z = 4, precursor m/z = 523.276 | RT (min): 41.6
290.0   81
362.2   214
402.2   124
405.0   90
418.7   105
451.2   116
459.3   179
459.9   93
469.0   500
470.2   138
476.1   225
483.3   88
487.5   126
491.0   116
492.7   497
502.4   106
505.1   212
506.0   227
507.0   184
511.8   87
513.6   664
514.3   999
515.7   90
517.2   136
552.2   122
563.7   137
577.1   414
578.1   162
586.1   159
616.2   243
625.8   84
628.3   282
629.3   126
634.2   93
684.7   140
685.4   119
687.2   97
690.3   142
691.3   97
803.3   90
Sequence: RINMAHLCIAGSHAVNGVAR
ID confidence: 0.65
Next best: none in contention
Precursor neutral mass: 2089.075 Da
Ions assigned: b6++ at 362.2 | y4+ at 402.2 | b13+++ at 469.0 | b14+++ at 492.7 | b12++ at 634.2 | y14++ at 684.7

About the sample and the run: The protein sample was treated with trypsin for digestion. Fragmentation used: CID. Fragment m/z values are accurate only to about 0.5.